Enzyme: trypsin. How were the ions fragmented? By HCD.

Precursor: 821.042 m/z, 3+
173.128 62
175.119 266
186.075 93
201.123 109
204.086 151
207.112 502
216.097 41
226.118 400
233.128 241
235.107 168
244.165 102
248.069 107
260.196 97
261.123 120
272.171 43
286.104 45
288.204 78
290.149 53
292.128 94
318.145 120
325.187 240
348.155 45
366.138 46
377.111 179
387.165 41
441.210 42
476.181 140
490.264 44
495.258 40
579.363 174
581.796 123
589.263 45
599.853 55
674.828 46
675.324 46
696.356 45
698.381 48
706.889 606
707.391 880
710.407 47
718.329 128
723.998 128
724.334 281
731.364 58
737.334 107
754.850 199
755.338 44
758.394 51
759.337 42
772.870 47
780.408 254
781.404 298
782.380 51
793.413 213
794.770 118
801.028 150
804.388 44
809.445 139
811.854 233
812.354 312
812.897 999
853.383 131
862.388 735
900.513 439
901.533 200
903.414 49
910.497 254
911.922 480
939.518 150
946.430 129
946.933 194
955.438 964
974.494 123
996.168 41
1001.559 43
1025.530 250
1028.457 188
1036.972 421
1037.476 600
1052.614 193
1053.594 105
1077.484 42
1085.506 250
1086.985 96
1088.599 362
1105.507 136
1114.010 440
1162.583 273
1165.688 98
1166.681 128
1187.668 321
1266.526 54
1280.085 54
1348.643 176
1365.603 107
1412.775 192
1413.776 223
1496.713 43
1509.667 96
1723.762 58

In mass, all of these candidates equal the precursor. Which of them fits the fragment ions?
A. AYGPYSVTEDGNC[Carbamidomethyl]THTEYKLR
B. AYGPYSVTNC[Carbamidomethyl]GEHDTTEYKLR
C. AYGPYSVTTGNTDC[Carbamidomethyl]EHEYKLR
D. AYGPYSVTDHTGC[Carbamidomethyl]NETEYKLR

B, AYGPYSVTNC[Carbamidomethyl]GEHDTTEYKLR. b and y ions that find a matching peak: 14 for A, 21 for B, 14 for C and 14 for D.

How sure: almost certain, 99%
Fragment assignments: 175.119: y1; 207.112: a2; 235.107: b2; 288.204: y2; 292.128: b3; 318.145: int(YGP); 348.155: int(PYS); 579.363: y4; 581.796: y9++; 674.828: y11++; 675.324: y11++ isotope; 723.998: y18+++; 724.334: y18+++ isotope; 754.850: y12++; 809.445: y6; 811.854: y13++; 812.354: y13++ isotope; 853.383: y14-H2O++; 862.388: y14++; 903.414: y15-NH3++; 910.497: y7; 911.922: y15++; 946.430: y16-H2O++; 946.933: y16-NH3++; 955.438: y16++; 1025.530: y8; 1028.457: y17-NH3++; 1036.972: y17++; 1037.476: y17++ isotope; 1085.506: y18++; 1105.507: y19-NH3++; 1114.010: y19++; 1162.583: y9; 1348.643: y11; 1723.762: y14